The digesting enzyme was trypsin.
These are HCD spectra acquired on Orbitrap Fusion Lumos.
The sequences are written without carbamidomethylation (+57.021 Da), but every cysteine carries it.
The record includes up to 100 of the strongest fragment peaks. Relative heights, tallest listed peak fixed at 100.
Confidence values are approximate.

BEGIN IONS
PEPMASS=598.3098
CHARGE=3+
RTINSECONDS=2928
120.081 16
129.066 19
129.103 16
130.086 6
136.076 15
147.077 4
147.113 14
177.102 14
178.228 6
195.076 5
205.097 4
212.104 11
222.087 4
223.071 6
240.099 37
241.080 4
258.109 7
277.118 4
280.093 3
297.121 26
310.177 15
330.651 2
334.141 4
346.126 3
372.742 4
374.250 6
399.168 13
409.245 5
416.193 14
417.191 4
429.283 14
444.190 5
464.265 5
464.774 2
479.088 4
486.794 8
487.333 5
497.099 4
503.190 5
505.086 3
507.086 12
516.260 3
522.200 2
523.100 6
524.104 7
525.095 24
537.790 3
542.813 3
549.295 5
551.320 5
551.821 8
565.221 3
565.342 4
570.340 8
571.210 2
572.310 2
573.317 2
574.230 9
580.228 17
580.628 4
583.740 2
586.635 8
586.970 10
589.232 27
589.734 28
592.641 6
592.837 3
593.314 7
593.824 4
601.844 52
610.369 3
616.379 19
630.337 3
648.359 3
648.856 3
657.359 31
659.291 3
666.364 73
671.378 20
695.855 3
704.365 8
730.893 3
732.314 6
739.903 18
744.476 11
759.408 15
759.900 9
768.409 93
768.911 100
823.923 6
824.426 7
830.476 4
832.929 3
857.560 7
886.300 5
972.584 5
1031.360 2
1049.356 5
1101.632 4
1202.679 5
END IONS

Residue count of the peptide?
A total of 15 residues.

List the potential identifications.
EQGFETEDIKEIARK
Probability: 99%

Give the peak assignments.
| m/z | ion |
|---|---|
| 147.113 | y1 |
| 374.250 | y3 |
| 487.333 | y4 |
| 616.379 | y5 |
| 744.476 | y6 |
| 372.742 | y6++ |
| 857.560 | y7 |
| 429.283 | y7++ |
| 972.584 | y8 |
| 486.794 | y8++ |
| 1101.632 | y9 |
| 551.320 | y9++ |
| 1202.679 | y10 |
| 601.844 | y10++ |
| 666.364 | y11++ |
| 739.903 | y12++ |
| 768.409 | y13++ |
| 258.109 | b2 |
| 129.103 | y1-H2O |
| 130.086 | y1-NH3 |
| 592.837 | y10-H2O++ |
| 657.359 | y11-H2O++ |
| 730.893 | y12-H2O++ |
| 759.408 | y13-H2O++ |
| 759.900 | y13-NH3++ |
| 823.923 | y14-NH3++ |
| 240.099 | b2-H2O |
| 241.080 | b2-NH3 |
| 297.121 | b3-H2O |
| 444.190 | b4-H2O |
| 177.102 | internal-GF-CO |
| 205.097 | internal-GF |
| 277.118 | internal-FE |
| 334.141 | internal-GFE |
| 346.126 | internal-TED |
| 120.081 | imm(F) |
| 768.911 | y13++ isotope |
| 824.426 | y14-NH3++ isotope |